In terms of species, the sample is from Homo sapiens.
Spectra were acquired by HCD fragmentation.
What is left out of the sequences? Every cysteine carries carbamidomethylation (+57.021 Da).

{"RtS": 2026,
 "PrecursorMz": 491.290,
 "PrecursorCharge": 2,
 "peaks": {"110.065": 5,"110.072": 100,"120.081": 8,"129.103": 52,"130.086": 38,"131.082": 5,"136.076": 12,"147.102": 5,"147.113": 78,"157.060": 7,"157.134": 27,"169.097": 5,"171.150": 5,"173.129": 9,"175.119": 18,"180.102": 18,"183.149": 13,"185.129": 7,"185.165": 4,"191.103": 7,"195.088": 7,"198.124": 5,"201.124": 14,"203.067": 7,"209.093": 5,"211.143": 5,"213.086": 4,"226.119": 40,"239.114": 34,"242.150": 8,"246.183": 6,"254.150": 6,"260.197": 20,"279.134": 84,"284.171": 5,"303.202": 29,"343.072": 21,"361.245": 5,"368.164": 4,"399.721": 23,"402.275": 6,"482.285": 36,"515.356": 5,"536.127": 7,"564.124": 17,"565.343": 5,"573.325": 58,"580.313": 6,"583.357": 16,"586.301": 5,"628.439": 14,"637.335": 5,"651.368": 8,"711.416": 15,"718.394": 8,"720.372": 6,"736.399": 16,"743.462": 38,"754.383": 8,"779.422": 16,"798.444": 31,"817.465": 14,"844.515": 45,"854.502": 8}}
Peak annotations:
* 147.113 = y(1) +K
* 246.183 = y(2) +V
* 303.202 = y(3) +G
* 402.275 = y(4) +V
* 515.356 = y(5) +L
* 628.439 = y(6) +I
* 743.462 = y(7) +D
* 844.515 = y(8) +T
* 239.114 = b(2) +HT
* 580.313 = b(5) +DIL
* 736.399 = b(7) +VG
* 129.103 = y(1)-H2O
* 130.086 = y(1)-NH3
* 718.394 = b(7)-H2O
* 817.465 = b(8)-H2O
* 482.285 = p-H2O 2+
* 110.072 = imm(H)
Putative peptide: HTDILVGVK
P(correct): 99%
Modified residues: none; Molecular formula: C44H76N12O13; Calculated monoisotopic mass: 980.5655 Da; Matched intensity: 46%; Cleavages seen: 8 of 8; Species: Homo sapiens